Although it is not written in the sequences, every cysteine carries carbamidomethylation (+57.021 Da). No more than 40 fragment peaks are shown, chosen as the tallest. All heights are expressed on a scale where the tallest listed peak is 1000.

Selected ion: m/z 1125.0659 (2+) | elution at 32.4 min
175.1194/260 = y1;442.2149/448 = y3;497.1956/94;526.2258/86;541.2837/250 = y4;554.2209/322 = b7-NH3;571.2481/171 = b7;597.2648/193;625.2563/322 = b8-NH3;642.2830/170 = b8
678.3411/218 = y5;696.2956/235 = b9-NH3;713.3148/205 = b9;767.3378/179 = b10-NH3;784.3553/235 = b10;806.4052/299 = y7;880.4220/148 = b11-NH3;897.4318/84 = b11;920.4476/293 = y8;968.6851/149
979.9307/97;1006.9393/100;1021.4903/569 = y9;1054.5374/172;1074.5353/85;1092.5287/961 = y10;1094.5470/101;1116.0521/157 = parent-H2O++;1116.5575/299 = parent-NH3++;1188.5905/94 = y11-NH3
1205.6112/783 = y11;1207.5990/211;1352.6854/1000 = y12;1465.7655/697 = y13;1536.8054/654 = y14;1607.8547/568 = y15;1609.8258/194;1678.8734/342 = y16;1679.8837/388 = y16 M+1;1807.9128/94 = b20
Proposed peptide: AAGAGNEAAALFLATNGAHVNH[+15.9949]R
Probability: 75%
Measured neutral mass: 2248.117 Da

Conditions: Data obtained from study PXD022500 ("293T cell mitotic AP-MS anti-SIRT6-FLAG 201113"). Organism: Homo sapiens. Proteins were subjected to digestion with trypsin. Instrument and fragmentation method: Q Exactive HF, HCD.